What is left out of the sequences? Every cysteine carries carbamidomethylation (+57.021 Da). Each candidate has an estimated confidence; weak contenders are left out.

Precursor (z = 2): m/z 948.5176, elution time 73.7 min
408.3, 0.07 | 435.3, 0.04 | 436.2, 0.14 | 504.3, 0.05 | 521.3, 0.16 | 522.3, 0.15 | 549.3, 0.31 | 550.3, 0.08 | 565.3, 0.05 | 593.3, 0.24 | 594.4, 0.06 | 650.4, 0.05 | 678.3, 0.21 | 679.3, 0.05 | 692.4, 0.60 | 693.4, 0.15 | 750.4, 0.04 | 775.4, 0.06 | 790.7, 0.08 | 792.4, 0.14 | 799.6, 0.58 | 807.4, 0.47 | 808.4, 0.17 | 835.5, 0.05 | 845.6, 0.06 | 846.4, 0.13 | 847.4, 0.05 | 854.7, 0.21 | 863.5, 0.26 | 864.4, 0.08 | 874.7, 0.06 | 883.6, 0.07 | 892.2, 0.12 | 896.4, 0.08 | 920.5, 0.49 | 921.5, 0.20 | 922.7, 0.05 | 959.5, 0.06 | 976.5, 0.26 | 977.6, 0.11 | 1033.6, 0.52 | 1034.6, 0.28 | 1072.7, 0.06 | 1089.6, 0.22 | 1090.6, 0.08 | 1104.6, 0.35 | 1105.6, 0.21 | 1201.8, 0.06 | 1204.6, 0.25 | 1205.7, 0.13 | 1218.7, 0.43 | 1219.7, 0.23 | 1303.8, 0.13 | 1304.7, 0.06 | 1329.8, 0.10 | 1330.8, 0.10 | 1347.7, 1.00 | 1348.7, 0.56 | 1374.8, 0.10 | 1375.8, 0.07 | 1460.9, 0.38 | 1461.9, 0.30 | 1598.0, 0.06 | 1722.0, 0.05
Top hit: LGQHIENALLDVASLFR
Conf.: confident, 99%
Other candidates: none
Elemental formula: C85H138N24O25
Calculated monoisotopic mass: 1895.0265 Da
Protein match: Palmitoyl thioesterase CPT1C (Cpt1c, Q8BGD5)
Protein's organism: Mus musculus
Precursor neutral mass: 1895.021 Da
Stretches of unproven order: G2-Q3, L15-F16
Annotation: a4 = 408.3, y3 = 435.3, b4 = 436.2, y4-H2O = 504.3, a5 = 521.3, y4 = 522.3, b5 = 549.3, b5 isotope = 550.3, y5 = 593.3, y5 isotope = 594.4, a6 = 650.4, b6 = 678.3, b6 isotope = 679.3, y6 = 692.4, y6 isotope = 693.4, b7-NH3 = 775.4, b7 = 792.4, y14 2+ = 799.6, y7 = 807.4, y7 isotope = 808.4, a8 = 835.5, b8-NH3 = 846.4, b8-NH3 isotope = 847.4, y15-H2O 2+ = 854.7, b8 or y15 2+ = 863.5, y16 2+ = 892.2, y8 = 920.5, y8 isotope = 921.5, b9-NH3 = 959.5, b9 = 976.5, b9 isotope = 977.6, y9 = 1033.6, y9 isotope = 1034.6, b10-NH3 = 1072.7, b10 = 1089.6, b10 isotope = 1090.6, y10 = 1104.6, y10 isotope = 1105.6, y11-NH3 = 1201.8, b11 = 1204.6, b11 isotope = 1205.7, y11 = 1218.7, y11 isotope = 1219.7, b12 = 1303.8, b12 isotope = 1304.7, y12-H2O = 1329.8, y12-NH3 = 1330.8, y12 = 1347.7, y12 isotope = 1348.7, b13 = 1374.8, b13 isotope = 1375.8, y13 = 1460.9, y14 = 1598.0, b16 = 1722.0

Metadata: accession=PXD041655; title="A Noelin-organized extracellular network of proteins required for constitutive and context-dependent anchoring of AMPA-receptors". Species listed for the study: Mus musculus and Rattus norvegicus. The sample: method: Orbitrap Elite, nanoLC-MS/MS, CID top-10, positive; genotype: Noelin-1/2/3 triple knockout; treatment: affinity purification with anti-GluA1-4 antibody mix. Cleavage enzyme: trypsin. The data were collected using CID fragmentation. Fragment masses are of low resolution, good to about 0.5 m/z.